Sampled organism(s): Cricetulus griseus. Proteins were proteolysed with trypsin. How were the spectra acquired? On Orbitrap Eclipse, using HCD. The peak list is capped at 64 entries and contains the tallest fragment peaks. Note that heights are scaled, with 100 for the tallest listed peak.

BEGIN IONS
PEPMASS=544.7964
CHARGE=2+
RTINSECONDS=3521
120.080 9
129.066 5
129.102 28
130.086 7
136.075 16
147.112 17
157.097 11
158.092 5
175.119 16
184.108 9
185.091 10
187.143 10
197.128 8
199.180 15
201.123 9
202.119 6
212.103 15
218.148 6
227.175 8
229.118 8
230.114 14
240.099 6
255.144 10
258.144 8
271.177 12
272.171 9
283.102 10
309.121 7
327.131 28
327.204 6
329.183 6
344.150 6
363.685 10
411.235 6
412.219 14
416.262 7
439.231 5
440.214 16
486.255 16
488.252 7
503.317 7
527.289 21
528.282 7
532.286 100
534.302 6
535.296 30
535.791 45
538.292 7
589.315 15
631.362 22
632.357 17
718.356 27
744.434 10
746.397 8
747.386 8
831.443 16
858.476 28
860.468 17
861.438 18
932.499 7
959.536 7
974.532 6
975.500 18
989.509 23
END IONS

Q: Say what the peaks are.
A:
a2	129.102
y1-NH3	130.086
y1	147.112
b2	157.097
y2-NH3	201.123
y2	218.148
b3	258.144
y9-H2O^2+	486.255
parent-H2O^2+	535.791
y5	589.315
y6	718.356
y7	831.443
y8	932.499
y9	989.509

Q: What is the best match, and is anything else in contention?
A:
* VGTLEEELAK - 99%

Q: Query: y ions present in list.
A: y1, y2, y5, y6, y7, y8 and y9.